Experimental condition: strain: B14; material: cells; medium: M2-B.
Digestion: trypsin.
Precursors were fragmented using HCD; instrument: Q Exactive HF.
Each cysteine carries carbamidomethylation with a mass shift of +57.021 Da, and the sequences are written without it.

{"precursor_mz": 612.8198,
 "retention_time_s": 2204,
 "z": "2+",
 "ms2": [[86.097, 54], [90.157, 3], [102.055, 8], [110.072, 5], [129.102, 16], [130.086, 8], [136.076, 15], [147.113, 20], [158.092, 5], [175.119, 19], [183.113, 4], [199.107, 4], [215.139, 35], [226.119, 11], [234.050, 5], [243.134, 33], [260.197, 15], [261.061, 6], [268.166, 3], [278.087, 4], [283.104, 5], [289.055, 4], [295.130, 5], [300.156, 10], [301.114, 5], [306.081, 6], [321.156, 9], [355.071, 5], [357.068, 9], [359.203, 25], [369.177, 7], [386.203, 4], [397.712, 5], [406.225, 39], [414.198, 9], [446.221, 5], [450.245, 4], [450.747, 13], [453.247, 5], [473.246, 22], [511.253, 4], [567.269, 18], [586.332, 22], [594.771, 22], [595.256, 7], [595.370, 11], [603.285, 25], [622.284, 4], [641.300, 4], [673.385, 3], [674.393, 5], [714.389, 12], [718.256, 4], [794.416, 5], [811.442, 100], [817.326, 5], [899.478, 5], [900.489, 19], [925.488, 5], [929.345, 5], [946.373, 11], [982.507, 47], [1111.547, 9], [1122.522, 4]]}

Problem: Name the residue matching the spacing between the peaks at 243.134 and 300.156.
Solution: The spacing comes out at 57.022. That corresponds to glycine (G), residue mass 57.021.

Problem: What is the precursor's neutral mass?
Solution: The m/z less the proton mass (1.00728), all multiplied by 2, is 1223.625 Da.

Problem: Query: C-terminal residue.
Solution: Arginine (R).

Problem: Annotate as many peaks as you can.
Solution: 86.097 -> Imm-L/I | 102.055 -> Imm-E | 158.092 -> y1-17 | 175.119 -> y1 | 215.139 -> a2 | 226.119 -> int PQ | 243.134 -> b2 | 283.104 -> int EGN-18 | 300.156 -> b3 | 301.114 -> int EGN | 359.203 -> y3 | 386.203 -> a4 | 397.712 -> y7-17^2 | 406.225 -> y7^2 | 414.198 -> b4 | 453.247 -> int NPQL | 473.246 -> y4 | 511.253 -> b5 | 586.332 -> y5 | 622.284 -> b6-17 | 714.389 -> y6 | 794.416 -> y7-17 | 811.442 -> y7 | 925.488 -> y8 | 982.507 -> y9 | 1111.547 -> y10

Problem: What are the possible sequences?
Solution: IEGNPQLNPSR - secure

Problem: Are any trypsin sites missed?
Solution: Count: 0.

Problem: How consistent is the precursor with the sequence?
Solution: The error is -0.7 ppm, given a calculated m/z of 612.8202.

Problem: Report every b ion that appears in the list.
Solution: b2, b3, b4 and b5.